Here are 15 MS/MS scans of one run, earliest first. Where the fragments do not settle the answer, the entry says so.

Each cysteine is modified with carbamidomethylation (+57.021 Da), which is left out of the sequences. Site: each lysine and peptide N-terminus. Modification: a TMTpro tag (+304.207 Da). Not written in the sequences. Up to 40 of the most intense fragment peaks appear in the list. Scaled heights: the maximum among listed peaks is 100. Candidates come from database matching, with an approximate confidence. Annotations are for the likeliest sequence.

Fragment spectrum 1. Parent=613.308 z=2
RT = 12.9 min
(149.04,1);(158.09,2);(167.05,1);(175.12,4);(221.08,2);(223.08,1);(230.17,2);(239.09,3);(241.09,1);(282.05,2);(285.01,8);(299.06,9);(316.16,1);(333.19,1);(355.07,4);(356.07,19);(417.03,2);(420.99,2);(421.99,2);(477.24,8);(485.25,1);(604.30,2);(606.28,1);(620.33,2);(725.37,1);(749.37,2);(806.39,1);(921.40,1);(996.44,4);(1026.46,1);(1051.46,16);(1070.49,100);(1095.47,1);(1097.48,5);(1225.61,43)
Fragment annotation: 158.09: y1-NH3; 175.12: y1; 316.16: y3-NH3; 333.19: y3; 477.24: y5; 604.30: precursor-H2O++; 606.28: y6; 620.33: b4; 749.37: b5; 806.39: b6; 1225.61: precursor
ID: GGSNEGSGTR
Estimated confidence: probable, 90%
Modified residues: only the fixed ones
Formula: C41[13C]7H81N15[15N]2O20
Cleavages seen: 5 of 9
Measured neutral mass: 1224.601 Da

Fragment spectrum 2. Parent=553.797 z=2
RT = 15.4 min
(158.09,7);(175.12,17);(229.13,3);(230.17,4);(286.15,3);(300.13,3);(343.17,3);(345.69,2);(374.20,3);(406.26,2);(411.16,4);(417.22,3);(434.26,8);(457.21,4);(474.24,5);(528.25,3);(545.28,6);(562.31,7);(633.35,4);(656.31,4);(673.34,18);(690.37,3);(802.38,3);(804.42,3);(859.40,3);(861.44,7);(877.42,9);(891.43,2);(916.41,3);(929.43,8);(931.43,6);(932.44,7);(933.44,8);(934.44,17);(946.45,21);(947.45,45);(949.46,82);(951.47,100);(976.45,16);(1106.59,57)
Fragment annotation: 158.09: y1-NH3; 175.12: y1; 229.13: y2-NH3; 286.15: y3-NH3; 343.17: y4-NH3; 406.26: a1; 417.22: y5; 434.26: b1; 457.21: y6-NH3; 474.24: y6; 528.25: y7-NH3; 545.28: y7; 562.31: b2; 633.35: b3; 656.31: y8-NH3; 673.34: y8; 690.37: b4; 804.42: b6; 861.44: b7; 1106.59: precursor
ID: EQAGGGGAR
Estimated confidence: confident, 99%
Modified residues: only the fixed ones
Formula: C38[13C]7H76N14[15N]2O16
Cleavages seen: 7 of 8
Measured neutral mass: 1105.579 Da

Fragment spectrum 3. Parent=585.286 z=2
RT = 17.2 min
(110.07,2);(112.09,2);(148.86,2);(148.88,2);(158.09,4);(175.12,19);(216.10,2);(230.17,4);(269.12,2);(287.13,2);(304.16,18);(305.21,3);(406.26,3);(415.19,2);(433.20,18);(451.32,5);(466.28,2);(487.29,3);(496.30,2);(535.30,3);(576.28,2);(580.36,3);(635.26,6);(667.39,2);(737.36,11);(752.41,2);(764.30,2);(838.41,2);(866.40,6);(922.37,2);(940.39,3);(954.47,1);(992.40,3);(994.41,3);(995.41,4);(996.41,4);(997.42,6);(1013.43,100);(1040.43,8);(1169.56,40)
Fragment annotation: 112.09: R-NH3 immonium; 158.09: y1-NH3; 175.12: y1; 287.13: y2-NH3; 304.16: y2; 305.21: cleaved tag; 406.26: b1; 415.19: y3-H2O; 433.20: y3; 535.30: b2; 576.28: precursor-H2O++; 635.26: y5; 737.36: b4; 764.30: y6; 838.41: a5; 866.40: b5; 1169.56: precursor
ID: TESDEER
Estimated confidence: confident, 99%
Modified residues: only the fixed ones
Formula: C40[13C]7H77N11[15N]2O21
Cleavages seen: 5 of 6
Measured neutral mass: 1168.557 Da

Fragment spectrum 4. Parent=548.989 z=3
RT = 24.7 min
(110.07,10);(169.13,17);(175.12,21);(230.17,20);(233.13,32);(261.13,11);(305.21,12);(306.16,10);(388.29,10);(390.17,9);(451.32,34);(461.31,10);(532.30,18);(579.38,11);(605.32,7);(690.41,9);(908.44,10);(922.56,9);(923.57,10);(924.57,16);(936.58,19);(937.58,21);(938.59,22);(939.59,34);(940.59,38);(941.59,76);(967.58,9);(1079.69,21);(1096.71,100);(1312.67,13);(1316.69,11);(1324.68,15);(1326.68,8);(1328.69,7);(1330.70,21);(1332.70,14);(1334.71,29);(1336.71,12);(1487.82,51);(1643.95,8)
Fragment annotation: 175.12: y1; 305.21: cleaved tag; 908.44: y9
ID: KANSTTTASR
Estimated confidence: possible, 60%
Measured neutral mass: 1643.945 Da

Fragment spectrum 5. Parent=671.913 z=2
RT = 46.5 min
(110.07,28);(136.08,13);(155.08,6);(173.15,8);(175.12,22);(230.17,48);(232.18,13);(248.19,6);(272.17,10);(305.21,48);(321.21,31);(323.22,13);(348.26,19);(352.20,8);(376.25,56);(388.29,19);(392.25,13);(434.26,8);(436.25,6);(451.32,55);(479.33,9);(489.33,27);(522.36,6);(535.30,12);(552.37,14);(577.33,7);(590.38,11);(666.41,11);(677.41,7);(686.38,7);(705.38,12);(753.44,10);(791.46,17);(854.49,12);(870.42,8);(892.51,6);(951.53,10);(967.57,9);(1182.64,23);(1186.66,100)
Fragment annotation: 305.21: cleaved tag; 348.26: a1; 376.25: b1; 451.32: y1; 489.33: b2; 552.37: y2; 590.38: b3; 666.41: y3; 677.41: b4; 753.44: y4; 791.46: b5; 854.49: y5; 892.51: b6; 967.57: y6
ID: AITSNTK
Estimated confidence: confident, 99%
Modified residues: only the fixed ones
Formula: C46[13C]14H105N11[15N]4O18
Cleavages seen: 6 of 6
Measured neutral mass: 1341.811 Da

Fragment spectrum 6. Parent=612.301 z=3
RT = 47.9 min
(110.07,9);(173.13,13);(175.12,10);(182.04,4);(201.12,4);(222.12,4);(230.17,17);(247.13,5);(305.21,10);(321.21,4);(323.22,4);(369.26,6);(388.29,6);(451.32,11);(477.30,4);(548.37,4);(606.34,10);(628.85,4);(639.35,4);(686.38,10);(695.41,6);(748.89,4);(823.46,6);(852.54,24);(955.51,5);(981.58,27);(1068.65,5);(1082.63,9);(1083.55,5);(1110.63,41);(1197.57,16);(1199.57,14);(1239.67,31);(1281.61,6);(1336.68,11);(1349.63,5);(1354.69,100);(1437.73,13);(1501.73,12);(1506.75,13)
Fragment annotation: 173.13: int. SL-CO; 201.12: int. SL; 247.13: y2; 305.21: cleaved tag; 369.26: b1++; 852.54: b2; 981.58: b3; 1082.63: a4; 1110.63: b4; 1239.67: b5; 1336.68: b6-H2O; 1354.69: b6; 1437.73: b7-CH4SO; 1501.73: b7
ID: KDEEEDM(ox)SLD
Estimated confidence: confident, 99%
Modified residues: oxidation on M7
Formula: C63[13C]14H125N13[15N]4O31S
Cleavages seen: 8 of 9
Measured neutral mass: 1833.881 Da

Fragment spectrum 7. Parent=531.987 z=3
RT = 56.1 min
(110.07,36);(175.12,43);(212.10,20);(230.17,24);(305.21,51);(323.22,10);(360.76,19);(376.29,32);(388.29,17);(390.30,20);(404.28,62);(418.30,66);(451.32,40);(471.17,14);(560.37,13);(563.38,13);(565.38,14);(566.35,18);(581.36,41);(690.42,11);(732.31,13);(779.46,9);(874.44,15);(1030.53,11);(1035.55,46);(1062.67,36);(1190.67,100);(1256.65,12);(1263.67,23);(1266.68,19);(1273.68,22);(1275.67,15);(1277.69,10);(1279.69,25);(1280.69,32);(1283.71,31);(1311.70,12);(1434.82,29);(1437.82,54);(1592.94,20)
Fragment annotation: 175.12: y1; 305.21: cleaved tag; 360.76: y3++; 376.29: a1; 404.28: b1; 471.17: int. PEED; 874.44: b5; 1190.67: y7
ID: VPEEDLKR
Estimated confidence: probable, 90%
Modified residues: only the fixed ones
Formula: C58[13C]14H122N14[15N]4O21
Cleavages seen: 3 of 7
Measured neutral mass: 1592.939 Da

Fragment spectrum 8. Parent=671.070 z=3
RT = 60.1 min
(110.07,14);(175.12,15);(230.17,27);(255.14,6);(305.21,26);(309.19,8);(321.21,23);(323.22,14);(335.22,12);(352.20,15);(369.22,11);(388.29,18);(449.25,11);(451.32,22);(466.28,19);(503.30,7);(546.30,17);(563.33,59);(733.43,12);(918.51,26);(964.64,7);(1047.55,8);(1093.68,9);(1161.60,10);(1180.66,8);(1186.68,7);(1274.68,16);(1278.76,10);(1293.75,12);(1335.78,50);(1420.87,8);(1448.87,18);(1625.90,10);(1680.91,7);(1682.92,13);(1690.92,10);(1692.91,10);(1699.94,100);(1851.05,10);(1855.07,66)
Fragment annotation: 175.12: y1; 255.14: y2-NH3; 305.21: cleaved tag; 352.20: y3-NH3; 369.22: y3; 449.25: y4-NH3; 466.28: y4; 546.30: y5-NH3; 563.33: y5; 733.43: y7; 918.51: y9; 964.64: b3; 1047.55: y10; 1093.68: b4; 1161.60: y11; 1274.68: y12; 1278.76: b6; 1335.78: b7; 1420.87: a8; 1448.87: b8
ID: KLNEGQGLPPPPR
Estimated confidence: confident, 99%
Modified residues: only the fixed ones
Formula: C78[13C]14H153N21[15N]4O24
Cleavages seen: 10 of 12
Measured neutral mass: 2010.188 Da

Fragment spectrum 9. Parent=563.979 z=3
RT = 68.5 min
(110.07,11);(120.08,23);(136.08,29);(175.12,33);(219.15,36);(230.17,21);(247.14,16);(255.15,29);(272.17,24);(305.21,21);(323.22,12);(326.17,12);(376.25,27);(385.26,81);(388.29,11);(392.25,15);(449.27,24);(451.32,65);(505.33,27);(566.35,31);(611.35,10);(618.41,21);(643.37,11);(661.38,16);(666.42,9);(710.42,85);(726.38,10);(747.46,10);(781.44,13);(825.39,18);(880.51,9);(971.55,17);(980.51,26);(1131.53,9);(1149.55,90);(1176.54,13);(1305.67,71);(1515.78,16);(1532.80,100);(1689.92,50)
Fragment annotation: 136.08: Y immonium; 175.12: y1; 255.15: y2-NH3; 272.17: y2; 305.21: cleaved tag; 326.17: int. DPL; 385.26: y3; 449.27: b2; 710.42: y6; 980.51: b6; 1305.67: b9; 1689.92: precursor
ID: GSPYRDPLDIPR
Estimated confidence: probable, 90%
Modified residues: only the fixed ones
Formula: C69[13C]7H121N19[15N]2O22
Cleavages seen: 5 of 11
Measured neutral mass: 1688.915 Da

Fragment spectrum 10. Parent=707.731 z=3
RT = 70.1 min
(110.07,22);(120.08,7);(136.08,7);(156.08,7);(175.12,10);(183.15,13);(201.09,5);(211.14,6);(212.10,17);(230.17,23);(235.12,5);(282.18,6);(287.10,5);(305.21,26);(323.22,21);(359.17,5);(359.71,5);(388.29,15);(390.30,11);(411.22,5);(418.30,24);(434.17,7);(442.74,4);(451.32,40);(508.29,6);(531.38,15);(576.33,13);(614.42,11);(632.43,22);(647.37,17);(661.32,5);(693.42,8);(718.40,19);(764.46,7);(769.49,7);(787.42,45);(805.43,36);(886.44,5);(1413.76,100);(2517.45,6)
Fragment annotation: 282.18: int. PIA; 305.21: cleaved tag; 411.22: int. PIAE; 451.32: y1; 576.33: b3; 647.37: b4; 693.42: y3; 718.40: b5; 764.46: y4; 787.42: b6-H2O; 805.43: b6
ID: AEAAASPIAEAAANQK
Estimated confidence: probable, 90%
Modified residues: only the fixed ones
Formula: C79[13C]14H155N21[15N]4O30
Cleavages seen: 7 of 15
Measured neutral mass: 2120.171 Da

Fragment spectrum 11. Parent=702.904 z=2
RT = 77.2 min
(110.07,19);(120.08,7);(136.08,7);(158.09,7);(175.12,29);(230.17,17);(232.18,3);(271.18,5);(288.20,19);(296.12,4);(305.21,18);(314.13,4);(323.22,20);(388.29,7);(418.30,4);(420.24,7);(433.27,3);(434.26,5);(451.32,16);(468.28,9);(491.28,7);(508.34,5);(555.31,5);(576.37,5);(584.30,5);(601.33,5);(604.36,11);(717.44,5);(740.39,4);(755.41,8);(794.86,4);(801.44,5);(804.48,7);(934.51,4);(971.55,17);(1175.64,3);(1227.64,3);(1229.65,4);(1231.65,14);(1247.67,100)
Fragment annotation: 158.09: y1-NH3; 175.12: y1; 271.18: y2-NH3; 288.20: y2; 296.12: int. PSE-H2O; 305.21: cleaved tag; 314.13: int. PSE; 434.26: b1; 491.28: b2; 576.37: a3; 584.30: y5-NH3; 601.33: y5; 604.36: b3; 717.44: b4; 801.44: y7; 804.48: b5; 971.55: y9
ID: EGILSPSELR
Estimated confidence: confident, 99%
Modified residues: only the fixed ones
Formula: C55[13C]7H106N14[15N]2O20
Cleavages seen: 7 of 9
Measured neutral mass: 1403.793 Da

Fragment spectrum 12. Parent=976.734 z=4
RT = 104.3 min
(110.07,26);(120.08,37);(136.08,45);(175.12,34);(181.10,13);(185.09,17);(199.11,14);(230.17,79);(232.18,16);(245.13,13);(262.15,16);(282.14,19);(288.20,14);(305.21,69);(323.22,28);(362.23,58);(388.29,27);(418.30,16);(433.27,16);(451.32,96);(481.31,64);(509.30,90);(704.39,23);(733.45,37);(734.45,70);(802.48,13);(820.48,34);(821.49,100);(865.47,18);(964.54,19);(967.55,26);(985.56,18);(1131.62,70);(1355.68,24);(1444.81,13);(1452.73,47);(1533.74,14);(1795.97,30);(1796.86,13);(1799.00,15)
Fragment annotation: 120.08: F immonium; 175.12: y1; 288.20: y2; 305.21: cleaved tag; 433.27: b1; 704.39: y6; 865.47: b5; 964.54: b6; 1355.68: y13; 1452.73: y14
ID: QVM(ox)SVVQDEESGLPFEAGVEPPSPASPDSVTELR
Estimated confidence: possible, 60%
Measured neutral mass: 3902.907 Da

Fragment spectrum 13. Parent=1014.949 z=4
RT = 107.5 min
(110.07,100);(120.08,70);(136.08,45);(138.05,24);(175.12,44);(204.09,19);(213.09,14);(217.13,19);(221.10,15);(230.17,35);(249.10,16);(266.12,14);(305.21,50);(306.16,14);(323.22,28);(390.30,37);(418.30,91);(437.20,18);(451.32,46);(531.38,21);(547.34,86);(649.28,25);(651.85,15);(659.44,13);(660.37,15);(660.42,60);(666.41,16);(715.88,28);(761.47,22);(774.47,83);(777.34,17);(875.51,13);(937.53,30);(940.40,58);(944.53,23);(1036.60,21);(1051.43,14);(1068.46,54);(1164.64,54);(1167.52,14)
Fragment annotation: 110.07: H immonium; 120.08: F immonium; 136.08: Y immonium; 175.12: y1; 266.12: int. QH; 305.21: cleaved tag; 306.16: y2; 390.30: a1; 418.30: b1; 437.20: y3; 547.34: b2; 649.28: y5-CH4SO; 660.42: b3; 761.47: b4; 777.34: y6-CH4SO; 875.51: b5; 940.40: y7-CH4SO; 1068.46: y8-CH4SO; 1167.52: y9-CH4SO
ID: LEITNCFPFPQHTEDDADFDEVQYQM(ox)EMMR
Estimated confidence: probable, 85%
Modified residues: oxidation on M26
Formula: C169[13C]7H259N41[15N]2O59S4
Cleavages seen: 8 of 29
Measured neutral mass: 4055.767 Da
Looks chimeric with: ILQDYVEHQVDDEMMSAASQK [z=3] - 451.32: y1; 531.38: b2; 659.44: b3; 666.41: y3; 774.47: b4; 937.53: b5; 1036.60: b6

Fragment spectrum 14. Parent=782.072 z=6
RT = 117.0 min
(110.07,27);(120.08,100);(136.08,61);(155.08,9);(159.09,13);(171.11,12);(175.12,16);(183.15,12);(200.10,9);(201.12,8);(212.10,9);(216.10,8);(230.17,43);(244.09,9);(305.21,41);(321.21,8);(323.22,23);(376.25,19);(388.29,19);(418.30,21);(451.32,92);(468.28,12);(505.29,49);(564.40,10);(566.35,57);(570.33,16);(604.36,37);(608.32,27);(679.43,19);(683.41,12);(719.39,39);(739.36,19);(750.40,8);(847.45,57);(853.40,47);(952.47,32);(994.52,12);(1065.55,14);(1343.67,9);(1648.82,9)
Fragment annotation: 110.07: H immonium; 120.08: F immonium; 136.08: Y immonium; 171.11: int. AV; 200.10: int. QA; 201.12: int. TV; 216.10: int. TN; 244.09: int. DQ; 305.21: cleaved tag; 376.25: b1; 451.32: y1; 505.29: b2; 566.35: y2; 604.36: b3; 679.43: y3; 719.39: b4; 847.45: b5; 994.52: b6
ID: AEVDQFQACNLAQMPSHAVMVRPDTNIFTVYGLLDK
Estimated confidence: probable, 90%
Modified residues: only the fixed ones
Formula: C195[13C]14H330N50[15N]4O61S3
Cleavages seen: 9 of 35
Measured neutral mass: 4686.388 Da

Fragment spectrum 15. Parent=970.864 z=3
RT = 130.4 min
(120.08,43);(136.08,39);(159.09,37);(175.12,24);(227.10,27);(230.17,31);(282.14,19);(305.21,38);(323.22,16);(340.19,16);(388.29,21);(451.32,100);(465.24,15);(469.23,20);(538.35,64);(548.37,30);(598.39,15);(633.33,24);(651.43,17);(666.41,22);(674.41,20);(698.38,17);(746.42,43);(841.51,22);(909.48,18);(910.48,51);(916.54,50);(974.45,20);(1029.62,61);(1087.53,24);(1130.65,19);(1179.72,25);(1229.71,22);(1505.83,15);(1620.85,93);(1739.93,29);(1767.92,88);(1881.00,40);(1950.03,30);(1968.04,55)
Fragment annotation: 175.12: y1; 305.21: cleaved tag; 674.41: b4; 916.54: b6; 974.45: y9; 1029.62: b7; 1087.53: y10
ID: AQLGLELPELEAAALLVQEEEGAGR
Estimated confidence: probable, 90%
Modified residues: only the fixed ones
Formula: C121[13C]7H213N31[15N]2O43
Cleavages seen: 6 of 24
Measured neutral mass: 2909.570 Da

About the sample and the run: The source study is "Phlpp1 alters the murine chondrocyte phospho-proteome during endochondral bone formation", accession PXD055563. The sample material stems from Mus musculus. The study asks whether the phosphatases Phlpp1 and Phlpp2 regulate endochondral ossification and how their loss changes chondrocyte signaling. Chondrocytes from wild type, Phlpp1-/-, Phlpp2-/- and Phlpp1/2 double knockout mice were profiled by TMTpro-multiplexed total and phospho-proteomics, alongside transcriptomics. Recorded for this sample: material: chondrocytes; extract: total protein (unenriched); fraction: 11. Proteolytic enzyme: trypsin. Acquisition was done on Orbitrap Fusion Lumos.